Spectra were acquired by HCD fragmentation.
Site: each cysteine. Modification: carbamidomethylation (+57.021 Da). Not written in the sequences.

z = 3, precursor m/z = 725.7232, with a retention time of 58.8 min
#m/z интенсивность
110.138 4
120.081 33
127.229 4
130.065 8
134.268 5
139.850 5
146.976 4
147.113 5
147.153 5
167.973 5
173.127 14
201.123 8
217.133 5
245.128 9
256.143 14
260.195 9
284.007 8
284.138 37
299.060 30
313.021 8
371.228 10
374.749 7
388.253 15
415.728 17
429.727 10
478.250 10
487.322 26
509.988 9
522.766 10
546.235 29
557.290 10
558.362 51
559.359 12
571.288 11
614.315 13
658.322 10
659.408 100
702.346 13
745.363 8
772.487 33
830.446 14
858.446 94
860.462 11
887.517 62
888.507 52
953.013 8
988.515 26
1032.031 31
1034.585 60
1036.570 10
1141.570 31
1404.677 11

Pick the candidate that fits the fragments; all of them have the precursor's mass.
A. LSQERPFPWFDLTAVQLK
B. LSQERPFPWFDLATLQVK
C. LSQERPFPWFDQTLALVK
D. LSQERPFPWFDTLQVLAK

Answer: A
Matched b and y ions per candidate: 17 for A, 14 for B, 12 for C and 13 for D.

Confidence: near certain
Peak annotations:
| m/z | ion |
|---|---|
| 147.113 | y1 |
| 260.195 | y2 |
| 388.253 | y3 |
| 487.322 | y4 |
| 558.362 | y5 |
| 659.408 | y6 |
| 772.487 | y7 |
| 887.517 | y8 |
| 1034.585 | y9 |
| 201.123 | b2 |
| 614.315 | b5 |
| 858.446 | b7 |
| 429.727 | b7++ |
| 478.250 | b8++ |
| 1141.570 | b9 |
| 571.288 | b9++ |
| 702.346 | b11++ |
| 371.228 | y3-NH3 |
| 173.127 | a2 |
| 830.446 | a7 |
| 217.133 | int. PF-CO |
| 245.128 | int. PF |
| 256.143 | int. PW-CO |
| 284.138 | int. PW |
| 546.235 | int. PWFD |
| 120.081 | imm F |